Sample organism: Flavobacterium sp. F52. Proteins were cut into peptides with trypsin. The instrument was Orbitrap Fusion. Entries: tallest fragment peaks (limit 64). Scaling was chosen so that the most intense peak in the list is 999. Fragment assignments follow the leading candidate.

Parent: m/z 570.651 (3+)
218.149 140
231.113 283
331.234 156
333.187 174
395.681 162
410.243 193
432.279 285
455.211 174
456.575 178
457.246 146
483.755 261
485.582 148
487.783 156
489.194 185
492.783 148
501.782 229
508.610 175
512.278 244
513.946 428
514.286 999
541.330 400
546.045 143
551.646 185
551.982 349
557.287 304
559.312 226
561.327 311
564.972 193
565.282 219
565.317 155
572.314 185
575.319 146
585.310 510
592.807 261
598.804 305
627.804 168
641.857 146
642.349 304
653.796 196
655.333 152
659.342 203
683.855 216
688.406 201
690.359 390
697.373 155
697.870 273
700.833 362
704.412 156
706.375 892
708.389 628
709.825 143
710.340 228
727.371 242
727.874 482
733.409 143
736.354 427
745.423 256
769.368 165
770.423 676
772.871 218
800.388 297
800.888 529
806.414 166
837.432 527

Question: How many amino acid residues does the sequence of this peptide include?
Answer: 15 amino acid residues.

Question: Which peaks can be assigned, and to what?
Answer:
* 218.149 = y2
* 331.234 = y3
* 432.279 = y4
* 561.327 = y5
* 708.389 = y6
* 837.432 = y7
* 585.310 = y10(2+)
* 641.857 = y11(2+)
* 706.375 = y12(2+)
* 770.423 = y13(2+)
* 551.646 = y14(3+)
* 541.330 = b5
* 688.406 = b6
* 745.423 = b7
* 501.782 = b9(2+)
* 575.319 = b10(2+)
* 690.359 = b12(2+)
* 697.373 = y12-H2O(2+)
* 697.870 = y12-NH3(2+)
* 410.243 = b4-H2O
* 492.783 = b9-H2O(2+)
* 564.972 = precursor-NH3(3+)
* 551.982 = y14(3+) iso1

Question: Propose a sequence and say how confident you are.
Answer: GLKEIFGKEFETIAK
Confidence in the match: near certain, 99%